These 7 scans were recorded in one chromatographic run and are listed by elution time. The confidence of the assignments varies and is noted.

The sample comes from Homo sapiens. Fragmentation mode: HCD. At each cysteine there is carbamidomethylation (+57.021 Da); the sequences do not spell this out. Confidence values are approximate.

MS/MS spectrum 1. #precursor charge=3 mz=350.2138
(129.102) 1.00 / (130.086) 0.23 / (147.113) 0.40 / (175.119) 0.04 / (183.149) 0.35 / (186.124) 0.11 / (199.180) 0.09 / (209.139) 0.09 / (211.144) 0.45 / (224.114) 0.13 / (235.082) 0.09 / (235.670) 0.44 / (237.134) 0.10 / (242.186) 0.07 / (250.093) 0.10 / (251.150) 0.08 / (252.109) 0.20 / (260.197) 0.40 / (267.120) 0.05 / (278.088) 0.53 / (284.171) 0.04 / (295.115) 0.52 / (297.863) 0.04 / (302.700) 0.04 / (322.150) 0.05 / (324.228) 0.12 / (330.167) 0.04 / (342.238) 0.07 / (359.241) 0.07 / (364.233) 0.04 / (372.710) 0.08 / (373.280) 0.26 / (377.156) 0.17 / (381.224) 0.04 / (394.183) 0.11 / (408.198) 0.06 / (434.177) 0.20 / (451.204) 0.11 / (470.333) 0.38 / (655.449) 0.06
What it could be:
- [Carbamyl]-NHVGKPLLK (very strong)
Molecular formula: C47H81N15O12
Precursor neutral mass: 1047.620 Da
Annotation: 129.10 -> y(1)-H2O, 130.09 -> y(1)-NH3, 147.11 -> y(1), 183.15 -> PL-CO internal, 186.12 -> GK internal, 209.14 -> HV-CO internal, 211.14 -> PL internal, 235.67 -> y(4)²⁺, 237.13 -> HV internal, 242.19 -> y(2)-H2O, 260.20 -> y(2), 267.12 -> a(2), 278.09 -> b(2)-NH3, 295.12 -> b(2), 297.86 -> y(8)³⁺, 324.23 -> PLL internal, 330.17 -> b(6)-NH3²⁺, 373.28 -> y(3), 377.16 -> b(3)-NH3, 394.18 -> b(3), 434.18 -> b(4)-NH3, 451.20 -> b(4), 470.33 -> y(4), 655.45 -> y(6)

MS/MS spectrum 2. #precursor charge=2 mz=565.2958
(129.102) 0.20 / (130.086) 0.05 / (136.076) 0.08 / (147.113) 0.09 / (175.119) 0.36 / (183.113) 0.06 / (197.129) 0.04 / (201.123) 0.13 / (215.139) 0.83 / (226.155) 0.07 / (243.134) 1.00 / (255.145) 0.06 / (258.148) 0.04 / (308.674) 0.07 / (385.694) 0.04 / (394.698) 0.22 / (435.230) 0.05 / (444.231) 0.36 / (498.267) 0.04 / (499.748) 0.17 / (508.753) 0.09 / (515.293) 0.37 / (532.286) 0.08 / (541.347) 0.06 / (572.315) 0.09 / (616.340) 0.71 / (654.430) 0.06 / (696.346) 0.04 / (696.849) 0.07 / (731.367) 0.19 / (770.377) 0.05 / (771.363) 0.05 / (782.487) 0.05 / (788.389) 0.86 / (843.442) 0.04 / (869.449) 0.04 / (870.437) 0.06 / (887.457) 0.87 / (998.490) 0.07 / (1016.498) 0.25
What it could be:
- IEVGDTPKDR (very strong)
Molecular formula: C47H80N14O18
Precursor neutral mass: 1128.577 Da
Annotation: 175.12 -> y(1), 215.14 -> a(2), 226.16 -> PK internal, 243.13 -> b(2), 308.67 -> y(5)²⁺, 385.69 -> y(7)-H2O²⁺, 394.70 -> y(7)²⁺, 435.23 -> y(8)-H2O²⁺, 444.23 -> y(8)²⁺, 498.27 -> y(4)-NH3, 499.75 -> y(9)-H2O²⁺, 508.75 -> y(9)²⁺, 515.29 -> y(4), 616.34 -> y(5), 731.37 -> y(6), 770.38 -> y(7)-H2O, 771.36 -> y(7)-NH3, 788.39 -> y(7), 869.45 -> y(8)-H2O, 870.44 -> y(8)-NH3, 887.46 -> y(8), 998.49 -> y(9)-H2O, 1016.50 -> y(9)

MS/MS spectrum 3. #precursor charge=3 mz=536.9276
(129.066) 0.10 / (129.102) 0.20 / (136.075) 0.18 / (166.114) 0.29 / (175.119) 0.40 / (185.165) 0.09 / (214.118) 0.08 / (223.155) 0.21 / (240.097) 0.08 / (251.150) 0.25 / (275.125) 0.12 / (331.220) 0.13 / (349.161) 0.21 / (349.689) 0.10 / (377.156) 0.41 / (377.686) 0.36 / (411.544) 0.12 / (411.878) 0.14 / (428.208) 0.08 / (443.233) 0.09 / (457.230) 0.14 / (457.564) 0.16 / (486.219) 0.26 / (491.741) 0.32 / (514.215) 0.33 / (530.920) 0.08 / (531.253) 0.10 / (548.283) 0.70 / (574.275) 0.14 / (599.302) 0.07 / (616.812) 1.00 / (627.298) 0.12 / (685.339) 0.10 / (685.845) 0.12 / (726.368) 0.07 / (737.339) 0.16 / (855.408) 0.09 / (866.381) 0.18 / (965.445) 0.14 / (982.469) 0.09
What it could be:
- [Gln->pyro-Glu]-QQHHLVEYMERR (very strong)
Molecular formula: C69H105N23O20S
Organism: Homo sapiens
Precursor neutral mass: 1607.761 Da
Annotation: 136.08 -> imm Y, 166.11 -> y(2)²⁺, 175.12 -> y(1), 223.16 -> HL-CO internal, 240.10 -> b(2), 251.15 -> HL internal, 275.13 -> HH internal, 331.22 -> y(2), 349.16 -> a(3), 377.16 -> b(3), 377.69 -> y(5)²⁺, 411.54 -> y(9)³⁺, 411.88 -> y(9)³⁺ isotope, 428.21 -> b(7)²⁺, 443.23 -> y(3)-NH3, 457.23 -> y(10)³⁺, 457.56 -> y(10)³⁺ isotope, 486.22 -> a(4), 491.74 -> y(7)²⁺, 514.22 -> b(4), 530.92 -> p-H2O³⁺, 531.25 -> p-NH3³⁺, 548.28 -> y(8)²⁺, 574.28 -> y(4)-NH3, 599.30 -> a(5), 616.81 -> y(9)²⁺, 627.30 -> b(5), 685.34 -> y(10)²⁺, 685.85 -> y(10)²⁺ isotope, 726.37 -> b(6), 737.34 -> y(5)-NH3, 855.41 -> b(7), 866.38 -> y(6)-NH3, 965.45 -> y(7)-NH3, 982.47 -> y(7)

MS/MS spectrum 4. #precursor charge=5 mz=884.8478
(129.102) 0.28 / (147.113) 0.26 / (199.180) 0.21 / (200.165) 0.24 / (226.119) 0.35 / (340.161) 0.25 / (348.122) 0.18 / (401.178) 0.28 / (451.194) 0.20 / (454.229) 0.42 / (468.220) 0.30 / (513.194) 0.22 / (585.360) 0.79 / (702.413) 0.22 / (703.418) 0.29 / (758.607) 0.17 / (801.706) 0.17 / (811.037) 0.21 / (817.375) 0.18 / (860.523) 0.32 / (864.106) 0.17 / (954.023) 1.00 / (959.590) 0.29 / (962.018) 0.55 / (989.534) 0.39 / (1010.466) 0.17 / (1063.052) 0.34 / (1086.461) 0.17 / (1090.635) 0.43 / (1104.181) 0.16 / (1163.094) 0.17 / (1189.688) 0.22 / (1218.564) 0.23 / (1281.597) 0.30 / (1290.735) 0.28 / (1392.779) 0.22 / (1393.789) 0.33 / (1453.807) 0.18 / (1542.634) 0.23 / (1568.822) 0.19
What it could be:
- MPCVLFAASPSELHLKGGTN[Deamidated]AEMAPQIDYTVMVFKPIVEK (moderate)
- MPCVLFAASPSELHLKGGTNAEMAPQIDYTVMVFKPIVEK as its M+1 isotope (very weak)
Organism: Homo sapiens
Precursor neutral mass: 4419.203 Da
Annotation, taking the likeliest candidate: 129.10 -> y(1)-H2O, 147.11 -> y(1), 454.23 -> PQID internal, 585.36 -> y(5), 860.52 -> y(7), 954.02 -> y(16)²⁺, 959.59 -> y(8), 989.53 -> y(17)²⁺, 1090.64 -> y(9), 1189.69 -> y(10), 1290.74 -> y(11), 1453.81 -> y(12), 1568.82 -> y(13)

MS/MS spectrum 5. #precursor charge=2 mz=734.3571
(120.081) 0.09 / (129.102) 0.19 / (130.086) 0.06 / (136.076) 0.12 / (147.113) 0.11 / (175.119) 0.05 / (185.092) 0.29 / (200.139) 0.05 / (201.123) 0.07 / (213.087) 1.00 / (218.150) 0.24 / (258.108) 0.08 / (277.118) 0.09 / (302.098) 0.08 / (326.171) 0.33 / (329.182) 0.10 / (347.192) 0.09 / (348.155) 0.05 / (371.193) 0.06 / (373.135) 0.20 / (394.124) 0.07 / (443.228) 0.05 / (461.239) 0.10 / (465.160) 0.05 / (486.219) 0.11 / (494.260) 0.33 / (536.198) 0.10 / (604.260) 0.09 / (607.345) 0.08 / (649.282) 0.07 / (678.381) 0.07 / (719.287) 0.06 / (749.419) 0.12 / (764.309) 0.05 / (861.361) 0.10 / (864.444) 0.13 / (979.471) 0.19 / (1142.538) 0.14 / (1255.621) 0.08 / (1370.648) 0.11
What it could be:
- PDLYDDAAIFEAK (very strong)
Molecular formula: C67H98N14O23
Organism: Homo sapiens
Precursor neutral mass: 1466.700 Da
Annotation: 120.08 -> imm F, 129.10 -> y(1)-H2O, 130.09 -> y(1)-NH3, 136.08 -> imm Y, 147.11 -> y(1), 185.09 -> a(2), 200.14 -> y(2)-H2O, 201.12 -> y(2)-NH3, 213.09 -> b(2), 218.15 -> y(2), 258.11 -> DAA internal, 277.12 -> FE internal, 302.10 -> DDA internal, 326.17 -> b(3), 329.18 -> y(3)-H2O, 347.19 -> y(3), 348.16 -> FEA internal, 371.19 -> DAAI internal, 373.14 -> DDAA internal, 394.12 -> YDD internal, 461.24 -> AIFE internal, 465.16 -> YDDA internal, 494.26 -> y(4), 604.26 -> b(5), 607.35 -> y(5), 678.38 -> y(6), 719.29 -> b(6), 749.42 -> y(7), 861.36 -> b(8), 864.44 -> y(8), 979.47 -> y(9), 1142.54 -> y(10), 1255.62 -> y(11), 1370.65 -> y(12)

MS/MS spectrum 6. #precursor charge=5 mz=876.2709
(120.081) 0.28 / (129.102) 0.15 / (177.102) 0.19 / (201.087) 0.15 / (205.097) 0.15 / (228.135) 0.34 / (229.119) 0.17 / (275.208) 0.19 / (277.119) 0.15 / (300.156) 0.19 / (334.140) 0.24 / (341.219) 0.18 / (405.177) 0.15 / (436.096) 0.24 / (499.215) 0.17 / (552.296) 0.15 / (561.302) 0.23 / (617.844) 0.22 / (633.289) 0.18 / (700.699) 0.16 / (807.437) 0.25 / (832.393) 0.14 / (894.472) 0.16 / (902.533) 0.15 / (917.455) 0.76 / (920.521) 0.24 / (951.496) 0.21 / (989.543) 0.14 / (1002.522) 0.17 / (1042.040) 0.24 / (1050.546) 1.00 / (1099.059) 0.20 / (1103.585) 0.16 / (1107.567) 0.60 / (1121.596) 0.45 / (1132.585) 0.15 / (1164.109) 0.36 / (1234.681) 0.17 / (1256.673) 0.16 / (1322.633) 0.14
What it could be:
- LNLIHSEISNLAGFEVEAIINPTNADIDLKDDLGNTLEKK (strong)
Molecular formula: C192H314N50O66
Precursor neutral mass: 4376.318 Da
Annotation: 120.08 -> imm F, 129.10 -> y(1)-H2O, 177.10 -> GF-CO internal, 201.09 -> EA internal, 205.10 -> GF internal, 228.14 -> b(2), 229.12 -> EV internal, 275.21 -> y(2), 277.12 -> FE internal, 300.16 -> VEA internal, 334.14 -> GFE internal, 341.22 -> b(3), 405.18 -> AGFE internal, 499.22 -> PTNAD internal, 552.30 -> b(10)-H2O²⁺, 561.30 -> b(10)²⁺, 617.84 -> b(11)²⁺, 700.70 -> y(19)³⁺, 807.44 -> b(7), 894.47 -> y(16)²⁺, 902.53 -> y(8), 920.52 -> b(8), 951.50 -> y(17)²⁺, 989.54 -> b(9)-H2O, 1042.04 -> y(19)-NH3²⁺, 1050.55 -> y(19)²⁺, 1099.06 -> y(20)-NH3²⁺, 1103.59 -> b(10)-H2O, 1107.57 -> y(20)²⁺, 1121.60 -> b(10), 1132.59 -> y(10), 1164.11 -> y(21)²⁺, 1234.68 -> b(11)

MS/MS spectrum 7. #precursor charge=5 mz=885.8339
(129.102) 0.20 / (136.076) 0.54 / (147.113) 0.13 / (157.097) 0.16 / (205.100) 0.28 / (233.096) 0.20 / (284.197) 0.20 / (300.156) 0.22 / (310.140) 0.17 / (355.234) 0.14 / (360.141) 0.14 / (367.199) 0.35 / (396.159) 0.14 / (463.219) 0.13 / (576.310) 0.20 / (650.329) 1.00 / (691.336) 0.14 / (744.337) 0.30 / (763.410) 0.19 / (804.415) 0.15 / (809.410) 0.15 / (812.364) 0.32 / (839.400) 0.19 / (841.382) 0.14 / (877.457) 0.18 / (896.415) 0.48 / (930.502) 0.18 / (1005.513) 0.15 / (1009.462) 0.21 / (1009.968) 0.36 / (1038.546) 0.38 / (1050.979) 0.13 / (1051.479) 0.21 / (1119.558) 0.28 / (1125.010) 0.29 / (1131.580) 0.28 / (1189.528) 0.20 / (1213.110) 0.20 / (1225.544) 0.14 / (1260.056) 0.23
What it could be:
- APHGPGLIYRQPNCDDPETEEAALVAIDYINQNLPWGYK (strong)
Molecular formula: C198H294N52O62S
Organism: Homo sapiens
Precursor neutral mass: 4424.133 Da
Annotation: 129.10 -> y(1)-H2O, 136.08 -> imm Y, 147.11 -> y(1), 284.20 -> GLI internal, 300.16 -> AID internal, 355.23 -> AALV internal, 360.14 -> ETE internal, 367.20 -> y(3), 463.22 -> AIDY internal, 650.33 -> y(5), 763.41 -> y(6), 877.46 -> y(7), 896.42 -> b(16)²⁺, 1005.51 -> y(8), 1009.46 -> b(18)²⁺, 1009.97 -> b(18)²⁺ isotope, 1050.98 -> b(19)-H2O²⁺, 1051.48 -> b(19)-NH3²⁺, 1119.56 -> y(9), 1260.06 -> b(23)²⁺